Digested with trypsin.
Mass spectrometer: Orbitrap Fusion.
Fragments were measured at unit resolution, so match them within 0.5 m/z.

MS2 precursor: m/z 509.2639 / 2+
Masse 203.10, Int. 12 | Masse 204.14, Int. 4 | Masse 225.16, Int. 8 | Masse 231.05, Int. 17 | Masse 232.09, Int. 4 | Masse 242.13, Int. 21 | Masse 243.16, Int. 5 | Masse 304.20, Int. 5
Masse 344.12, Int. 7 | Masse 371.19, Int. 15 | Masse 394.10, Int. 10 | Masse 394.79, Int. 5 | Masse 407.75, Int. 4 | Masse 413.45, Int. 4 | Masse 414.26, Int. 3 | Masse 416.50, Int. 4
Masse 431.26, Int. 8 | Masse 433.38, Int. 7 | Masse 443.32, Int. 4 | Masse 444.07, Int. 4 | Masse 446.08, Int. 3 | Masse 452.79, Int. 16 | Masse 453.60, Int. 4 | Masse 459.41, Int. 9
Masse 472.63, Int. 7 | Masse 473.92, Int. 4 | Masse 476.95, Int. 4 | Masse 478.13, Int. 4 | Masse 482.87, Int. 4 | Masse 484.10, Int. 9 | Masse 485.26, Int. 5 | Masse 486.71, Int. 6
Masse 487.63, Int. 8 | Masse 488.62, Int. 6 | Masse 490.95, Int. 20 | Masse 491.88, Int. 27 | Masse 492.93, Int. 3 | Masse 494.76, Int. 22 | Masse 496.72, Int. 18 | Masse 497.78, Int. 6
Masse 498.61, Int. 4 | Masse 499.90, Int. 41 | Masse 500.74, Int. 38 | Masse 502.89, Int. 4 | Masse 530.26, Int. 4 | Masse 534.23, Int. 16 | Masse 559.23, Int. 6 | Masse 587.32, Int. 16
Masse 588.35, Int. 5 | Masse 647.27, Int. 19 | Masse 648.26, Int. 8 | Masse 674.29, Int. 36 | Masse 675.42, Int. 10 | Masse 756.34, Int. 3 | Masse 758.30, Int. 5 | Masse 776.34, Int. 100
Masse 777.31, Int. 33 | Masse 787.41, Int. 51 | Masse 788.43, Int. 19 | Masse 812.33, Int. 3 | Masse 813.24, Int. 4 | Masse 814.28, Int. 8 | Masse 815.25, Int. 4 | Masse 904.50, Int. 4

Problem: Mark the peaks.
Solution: 304.20 -> y2 +ER | 534.23 -> y4 +TE | 647.27 -> y5 +L | 776.34 -> y6 +E | 904.50 -> y7 +Q | 452.79 -> y7^2 | 242.13 -> b2 +IQ | 371.19 -> b3 +E | 758.30 -> y6-18 | 225.16 -> b2-17 | 499.90 -> precursor-18^2 | 648.26 -> y5 13C | 777.31 -> y6 13C

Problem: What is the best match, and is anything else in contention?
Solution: IQELTEER, probability 99%

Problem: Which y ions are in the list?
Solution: y2, y4, y5, y6 and y7.